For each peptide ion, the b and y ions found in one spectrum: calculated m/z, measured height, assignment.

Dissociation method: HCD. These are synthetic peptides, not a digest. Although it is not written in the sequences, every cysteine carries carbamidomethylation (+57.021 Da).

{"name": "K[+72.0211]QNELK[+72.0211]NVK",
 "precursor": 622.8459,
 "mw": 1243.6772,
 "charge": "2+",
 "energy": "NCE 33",
 "mz_array": [916.510,329.182,560.340,360.224,147.113,673.424,1044.568,802.467,572.267,246.181,443.225,685.352,286.637,885.468,500.259],
 "intensity_array": [9999,3974,2649,2580,2422,2320,2020,1633,1163,1122,957,739,264,238,212],
 "ann": ["y7","b2","y4","y3","y1","y5","y8","y6","b4","y2","b3","b5","b4++","b6","b7++"]}

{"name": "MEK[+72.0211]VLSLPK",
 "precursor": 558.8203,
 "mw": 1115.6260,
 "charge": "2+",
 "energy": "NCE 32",
 "mz_array": [244.166,147.113,656.434,461.206,856.550,437.241,261.090,557.366,428.779,444.282,985.593,357.250,760.391,970.528,673.359],
 "intensity_array": [9999,6493,3242,2983,2413,2235,2180,2127,1529,1269,1115,990,897,91,54],
 "ann": ["y2","y1","y6","b3","y7","b7++","b2","y5","y7++","y4","y8","y3","b6","b8","b5"]}

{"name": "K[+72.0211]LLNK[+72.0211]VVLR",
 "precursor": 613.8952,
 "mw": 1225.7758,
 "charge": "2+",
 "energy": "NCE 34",
 "mz_array": [913.583,800.499,1026.667,175.119,314.207,486.340,686.456,427.292,288.203,387.271,541.334,741.451,840.519,371.229],
 "intensity_array": [9999,4567,2419,1994,1799,1391,1121,1018,978,964,255,195,125,114],
 "ann": ["y7","y6","y8","y1","b2","y4","y5","b3","y2","y3","b4","b5","b6","b5++"]}

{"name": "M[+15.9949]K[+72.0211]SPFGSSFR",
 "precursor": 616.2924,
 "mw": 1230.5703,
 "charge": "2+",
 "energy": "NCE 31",
 "mz_array": [797.394,348.159,884.426,175.119,435.191,553.273,399.201,700.341,679.312,496.251,409.219,1084.542,823.365,442.717,412.186],
 "intensity_array": [9999,8559,7421,3757,2732,2651,2217,1517,1191,823,720,569,451,391,375],
 "ann": ["y7","b2","y8","y1","b3","y5","y7++","y6","b5","y4","y3","y9","b7","y8++","b7++"]}